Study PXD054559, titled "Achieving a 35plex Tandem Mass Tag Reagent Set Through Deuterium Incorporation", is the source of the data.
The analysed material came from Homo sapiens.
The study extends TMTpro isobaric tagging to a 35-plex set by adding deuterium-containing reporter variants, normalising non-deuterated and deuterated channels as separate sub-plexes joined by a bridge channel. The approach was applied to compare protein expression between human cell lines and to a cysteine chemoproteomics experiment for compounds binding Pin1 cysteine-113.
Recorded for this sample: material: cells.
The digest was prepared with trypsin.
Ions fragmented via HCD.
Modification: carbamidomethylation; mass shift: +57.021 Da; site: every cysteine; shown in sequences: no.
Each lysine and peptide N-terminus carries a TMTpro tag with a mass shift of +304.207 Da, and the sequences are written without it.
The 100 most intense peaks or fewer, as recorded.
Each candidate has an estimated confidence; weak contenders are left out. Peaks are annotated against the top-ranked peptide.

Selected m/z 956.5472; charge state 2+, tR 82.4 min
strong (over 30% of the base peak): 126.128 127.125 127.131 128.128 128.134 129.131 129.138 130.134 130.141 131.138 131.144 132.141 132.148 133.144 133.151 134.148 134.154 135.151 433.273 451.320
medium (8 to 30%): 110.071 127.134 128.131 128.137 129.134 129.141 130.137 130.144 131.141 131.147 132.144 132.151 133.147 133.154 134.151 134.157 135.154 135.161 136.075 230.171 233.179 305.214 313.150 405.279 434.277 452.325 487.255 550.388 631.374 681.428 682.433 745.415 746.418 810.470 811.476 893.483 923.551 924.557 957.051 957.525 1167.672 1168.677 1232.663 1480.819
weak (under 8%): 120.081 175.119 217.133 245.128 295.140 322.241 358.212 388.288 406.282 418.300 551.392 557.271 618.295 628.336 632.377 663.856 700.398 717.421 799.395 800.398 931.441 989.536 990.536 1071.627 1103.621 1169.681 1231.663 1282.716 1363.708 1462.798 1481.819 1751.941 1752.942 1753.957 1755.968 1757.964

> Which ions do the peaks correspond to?
451.32  y(1) +K
550.39  y(2) +V
681.43  y(3) +M
810.47  y(4) +E
923.55  y(5) +L
1167.67  y(7) +PF
433.27  b(1) +Q
631.37  b(3) +PT
745.42  b(4) +N
989.54  b(6) +PF
1231.66  b(8) +LE
1462.80  y(10)-NH3
405.28  a(1)
717.42  a(4)
217.13  int. PF-CO
245.13  int. PF
295.14  int. PTN-H2O
313.15  int. PTN
358.21  int. PFL
487.26  int. PFLE
557.27  int. PTNPF
618.30  int. PFLEM
120.08  Imm-F
305.21  whole tag
126.13  reporter ion
127.13  reporter ion
127.13  reporter ion
127.13  reporter ion
128.13  reporter ion
128.13  reporter ion
128.13  reporter ion
128.14  reporter ion
129.13  reporter ion
129.13  reporter ion
129.14  reporter ion
129.14  reporter ion
130.13  reporter ion
130.14  reporter ion
130.14  reporter ion
130.14  reporter ion
131.14  reporter ion
131.14  reporter ion
131.14  reporter ion
131.15  reporter ion
132.14  reporter ion
132.14  reporter ion
132.15  reporter ion
132.15  reporter ion
133.14  reporter ion
133.15  reporter ion
133.15  reporter ion
133.15  reporter ion
134.15  reporter ion
134.15  reporter ion
134.15  reporter ion
134.16  reporter ion
135.15  reporter ion
135.15  reporter ion
135.16  reporter ion
406.28  a(1) M+1
434.28  b(1) M+1
452.33  y(1) M+1
551.39  y(2) M+1
632.38  b(3) M+1
682.43  y(3) M+1
746.42  b(4) M+1
811.48  y(4) M+1
924.56  y(5) M+1
990.54  b(6) M+1

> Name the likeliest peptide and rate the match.
QPTNPFLEMVK
Assignment confidence: 99%
Competing matches: nothing close

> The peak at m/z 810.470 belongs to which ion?
The m/z 810.470 peak is y(4), meaning the last 4 residues (EMVK), charge 1+.

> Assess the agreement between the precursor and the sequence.
We calculate m/z 956.5465, so the error is +0.7 ppm.